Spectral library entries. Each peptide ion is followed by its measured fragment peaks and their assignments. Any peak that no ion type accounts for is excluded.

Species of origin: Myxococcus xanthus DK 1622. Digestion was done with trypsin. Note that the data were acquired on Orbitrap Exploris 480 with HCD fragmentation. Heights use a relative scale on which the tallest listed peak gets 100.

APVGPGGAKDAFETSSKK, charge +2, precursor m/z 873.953
250.155	5	b3-H2O
297.194	5	a4
325.188	18	b4
362.237	7	y3
449.274	6	y4
550.321	19	y5
693.342	7	b15 2+
702.868	6	y14-H2O 2+
711.868	39	y14 2+
727.839	6	b16-H2O 2+
735.415	6	b9
740.377	100	y15 2+
789.912	19	y16 2+
790.418	22	y16 2+ iso1
800.906	36	b17 2+
838.439	41	y17 2+
850.437	13	b10
864.952	98	prec-H2O 2+
897.477	20	y8
1012.497	12	y9
1140.595	9	y10
1197.583	17	b13
1211.609	8	y11
1268.646	12	y12
1298.629	7	b14
1385.689	7	b15
1422.730	22	y14
1472.689	7	b16
1479.760	24	y15
1578.828	12	y16
1579.831	13	y16 iso1
Probability: 99%